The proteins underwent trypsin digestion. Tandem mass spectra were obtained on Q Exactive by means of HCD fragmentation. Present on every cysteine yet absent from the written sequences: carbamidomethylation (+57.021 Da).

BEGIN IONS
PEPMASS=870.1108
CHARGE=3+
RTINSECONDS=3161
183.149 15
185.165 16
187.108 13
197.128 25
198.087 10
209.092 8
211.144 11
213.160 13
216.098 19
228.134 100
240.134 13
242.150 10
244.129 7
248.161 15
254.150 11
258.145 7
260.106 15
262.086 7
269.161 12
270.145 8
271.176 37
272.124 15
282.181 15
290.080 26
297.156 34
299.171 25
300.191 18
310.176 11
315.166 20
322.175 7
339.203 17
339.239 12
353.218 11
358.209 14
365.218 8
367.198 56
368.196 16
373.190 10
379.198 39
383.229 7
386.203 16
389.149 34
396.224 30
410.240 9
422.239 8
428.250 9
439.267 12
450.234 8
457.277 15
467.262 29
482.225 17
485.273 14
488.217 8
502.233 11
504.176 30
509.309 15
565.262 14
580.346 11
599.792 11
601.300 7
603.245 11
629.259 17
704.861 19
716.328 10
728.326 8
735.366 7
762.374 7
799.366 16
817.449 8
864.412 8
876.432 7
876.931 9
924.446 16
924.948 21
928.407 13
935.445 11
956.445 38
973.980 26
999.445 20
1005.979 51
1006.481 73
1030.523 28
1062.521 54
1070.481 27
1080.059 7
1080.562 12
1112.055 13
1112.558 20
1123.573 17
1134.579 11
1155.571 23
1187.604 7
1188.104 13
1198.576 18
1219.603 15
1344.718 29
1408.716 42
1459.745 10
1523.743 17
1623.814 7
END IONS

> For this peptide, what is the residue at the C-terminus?
K = lysine.

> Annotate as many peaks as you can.
* 183.149 = internal PI-CO
* 185.165 = internal VI-CO
* 187.108 = internal SV
* 198.087 = internal GAS-H2O
* 211.144 = internal PI
* 213.160 = internal VI
* 216.098 = internal GAS
* 228.134 = b3
* 240.134 = internal ASV-H2O
* 242.150 = internal LGA
* 258.145 = internal ASV
* 260.106 = internal VC
* 262.086 = internal CE-CO
* 271.176 = a4
* 272.124 = internal AAE
* 282.181 = internal SVI-H2O
* 290.080 = internal CE
* 299.171 = b4
* 300.191 = internal SVI
* 310.176 = y2
* 315.166 = internal GASV
* 339.239 = internal PIK
* 358.209 = a5
* 367.198 = y3
* 368.196 = b5-H2O
* 373.190 = internal IVC
* 386.203 = b5
* 389.149 = internal VCE
* 457.277 = a6
* 467.262 = b6-H2O
* 482.225 = y4
* 485.273 = b6
* 488.217 = internal VCEV
* 502.233 = internal IVCE
* 504.176 = internal CEVD
* 565.262 = y5-CH4SO
* 580.346 = b7-H2O
* 599.792 = y11²⁺
* 629.259 = y5
* 704.861 = y13²⁺
* 728.326 = y6
* 735.366 = y7-CH4SO
* 762.374 = y14²⁺
* 799.366 = y7
* 864.412 = y8-CH4SO
* 876.432 = y16²⁺
* 876.931 = y16²⁺ 13C
* 924.446 = y17-CH4SO²⁺
* 924.948 = y17-CH4SO²⁺ 13C
* 928.407 = y8
* 935.445 = y9-CH4SO
* 956.445 = y17²⁺
* 973.980 = y18-CH4SO²⁺
* 999.445 = y9
* 1005.979 = y18²⁺
* 1006.481 = y10-CH4SO
* 1030.523 = y19-CH4SO²⁺
* 1062.521 = y19²⁺
* 1070.481 = y10
* 1080.059 = y20-CH4SO²⁺
* 1080.562 = y20-CH4SO²⁺ 13C
* 1112.055 = y20²⁺
* 1112.558 = b22-H2O²⁺
* 1123.573 = y21-CH4SO²⁺
* 1134.579 = y11-CH4SO
* 1155.571 = y21²⁺
* 1187.604 = y23-CH4SO²⁺
* 1188.104 = y23-CH4SO²⁺ 13C
* 1198.576 = y11
* 1219.603 = y23²⁺
* 1344.718 = y13-CH4SO
* 1408.716 = y13
* 1459.745 = y14-CH4SO
* 1523.743 = y14

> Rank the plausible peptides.
#1 GLGASVIVCEVDPIKAAEAVM[Oxidation]DGYK - 99%

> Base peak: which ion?
Identity of m/z 228.134: b3 - the first 3 residues (GLG), charge 1+.

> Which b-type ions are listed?
b3, b4, b5 and b6.

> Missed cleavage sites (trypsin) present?
1, on the C-terminal side of K15.